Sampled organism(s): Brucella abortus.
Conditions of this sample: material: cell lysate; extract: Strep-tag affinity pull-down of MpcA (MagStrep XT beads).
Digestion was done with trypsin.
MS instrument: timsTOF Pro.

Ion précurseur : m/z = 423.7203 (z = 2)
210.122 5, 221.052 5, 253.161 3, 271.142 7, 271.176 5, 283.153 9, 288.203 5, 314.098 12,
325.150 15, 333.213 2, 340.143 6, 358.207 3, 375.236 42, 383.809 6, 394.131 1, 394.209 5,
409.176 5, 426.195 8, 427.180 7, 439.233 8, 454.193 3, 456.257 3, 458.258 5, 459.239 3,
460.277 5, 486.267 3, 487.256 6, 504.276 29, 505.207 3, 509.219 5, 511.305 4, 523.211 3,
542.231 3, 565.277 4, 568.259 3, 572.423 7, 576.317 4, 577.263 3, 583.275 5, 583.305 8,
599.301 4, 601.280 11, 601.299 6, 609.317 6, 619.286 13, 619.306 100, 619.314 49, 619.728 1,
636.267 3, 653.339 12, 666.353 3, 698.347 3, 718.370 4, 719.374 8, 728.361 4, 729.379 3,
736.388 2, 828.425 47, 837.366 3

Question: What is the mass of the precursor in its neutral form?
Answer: Mass (neutral) 845.426 Da, computed as (m/z − 1.00728) × 2.

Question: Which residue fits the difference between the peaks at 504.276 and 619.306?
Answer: The difference is 115.030, which corresponds to aspartate (D), residue mass 115.027.

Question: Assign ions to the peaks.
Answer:
mz,ion
288.203,y2
375.236,y3
504.276,y4
619.306,y5
718.370,y6
271.176,y2-NH3
358.207,y3-NH3
486.267,y4-H2O
487.256,y4-NH3
601.299,y5-H2O
210.122,b2-H2O
325.150,b3-H2O
454.193,b4-H2O

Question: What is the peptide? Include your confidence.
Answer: QVDESLR
Reliability: near certain, 99%

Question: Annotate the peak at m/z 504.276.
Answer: The identity of the m/z 504.276 peak is y4: the last 4 residues (ESLR), charge 1+.

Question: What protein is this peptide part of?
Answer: Metallo-beta-lactamase family protein (BruAb1_0831, Q57DT6), residues 215 to 221.

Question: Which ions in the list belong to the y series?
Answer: y2, y3, y4, y5 and y6.

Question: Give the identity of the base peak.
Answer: Identity of m/z 619.306: y5 - the last 5 residues (DESLR), charge 1+.